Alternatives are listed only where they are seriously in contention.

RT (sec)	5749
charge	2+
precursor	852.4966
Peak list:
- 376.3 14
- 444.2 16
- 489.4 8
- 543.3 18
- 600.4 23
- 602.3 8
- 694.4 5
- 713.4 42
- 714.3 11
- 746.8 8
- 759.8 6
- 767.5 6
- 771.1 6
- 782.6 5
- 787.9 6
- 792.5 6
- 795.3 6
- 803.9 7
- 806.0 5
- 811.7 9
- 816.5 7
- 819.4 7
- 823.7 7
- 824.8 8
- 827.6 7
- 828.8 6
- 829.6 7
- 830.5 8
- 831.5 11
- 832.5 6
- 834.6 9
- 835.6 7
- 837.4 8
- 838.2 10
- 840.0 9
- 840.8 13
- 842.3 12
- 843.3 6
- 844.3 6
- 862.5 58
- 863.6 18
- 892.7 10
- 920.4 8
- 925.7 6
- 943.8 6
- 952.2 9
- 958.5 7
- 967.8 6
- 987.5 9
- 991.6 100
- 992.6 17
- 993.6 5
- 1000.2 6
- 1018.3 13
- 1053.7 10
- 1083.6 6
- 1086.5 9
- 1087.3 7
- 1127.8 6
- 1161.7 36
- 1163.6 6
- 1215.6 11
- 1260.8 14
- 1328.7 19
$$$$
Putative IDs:
#1 [+42.0106]-SSQVVGIEPLYIK[+229.1629], very high
Mods: acetylation on the N-terminus and a TMT 6/10/11-plex tag on K13 | Precursor mass error: +4.6 ppm | Explained intensity: 55% | Bonds covered: 7 of 12 | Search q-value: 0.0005 | Protein: Steroid hormone receptor ERR1 (Esrra, O08580) | Residues: 2-14 | Measured neutral mass: 1702.979 Da
Peak assignments:
- 991.6: y6
- 862.5: y5
- 713.4: b7
- 1161.7: y8
- 600.4: b6
- 1328.7: b12
- 543.3: b5
- 863.6: y5 isotope
- 992.6: y6 isotope
- 444.2: b4
- 1260.8: y9
- 376.3: y1
- 842.3: b8
- 714.3: b7 isotope
- 1215.6: b11
- 489.4: y2
- 843.3: b8 isotope

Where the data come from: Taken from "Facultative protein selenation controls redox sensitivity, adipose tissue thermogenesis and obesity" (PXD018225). This sample is of Mus musculus origin. enzyme=trypsin. Acquisition details: instrument LTQ Orbitrap Velos, fragmentation CID. Fragment masses are of low resolution, good to about 0.5 m/z.